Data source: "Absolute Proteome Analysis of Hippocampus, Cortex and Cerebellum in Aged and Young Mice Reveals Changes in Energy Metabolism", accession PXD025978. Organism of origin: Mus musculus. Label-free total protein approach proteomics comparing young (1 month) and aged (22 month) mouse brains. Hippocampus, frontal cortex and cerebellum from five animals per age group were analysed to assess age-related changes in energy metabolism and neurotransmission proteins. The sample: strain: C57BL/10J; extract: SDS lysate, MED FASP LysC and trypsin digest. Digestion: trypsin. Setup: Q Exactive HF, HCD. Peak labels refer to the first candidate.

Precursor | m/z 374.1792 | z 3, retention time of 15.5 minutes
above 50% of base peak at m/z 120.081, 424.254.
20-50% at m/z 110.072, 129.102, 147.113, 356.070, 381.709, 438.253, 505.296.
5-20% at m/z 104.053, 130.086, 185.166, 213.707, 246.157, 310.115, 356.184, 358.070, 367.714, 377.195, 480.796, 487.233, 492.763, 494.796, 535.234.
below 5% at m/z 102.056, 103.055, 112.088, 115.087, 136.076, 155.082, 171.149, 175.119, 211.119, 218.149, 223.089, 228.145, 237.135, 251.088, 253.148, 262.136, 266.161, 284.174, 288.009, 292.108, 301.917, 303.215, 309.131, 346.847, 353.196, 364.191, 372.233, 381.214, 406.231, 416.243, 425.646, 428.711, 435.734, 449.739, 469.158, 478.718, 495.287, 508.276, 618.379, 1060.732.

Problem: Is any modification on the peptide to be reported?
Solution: None.

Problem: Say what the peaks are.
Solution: 110.07 imm(H) | 120.08 imm(F) | 129.10 y1-H2O | 130.09 y1-NH3 | 147.11 y1 | 218.15 y2 | 223.09 a2 | 251.09 b2 | 406.23 y4 | 478.72 y9-NH3^2 | 487.23 y9^2 | 505.30 y5

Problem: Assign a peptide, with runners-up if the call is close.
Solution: FCNNHVSTAK, high

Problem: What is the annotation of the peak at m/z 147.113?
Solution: The peak at m/z 147.113 is y1: the last residue (K), charge 1+.

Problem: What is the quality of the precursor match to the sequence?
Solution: By calculation the m/z is 374.1783, which means an error of +2.4 ppm.

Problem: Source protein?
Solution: Phospholipid-transporting ATPase IA (Atp8a1, P70704), residues 49 to 58.

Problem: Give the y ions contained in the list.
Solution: y1, y2, y4, y5 and y9.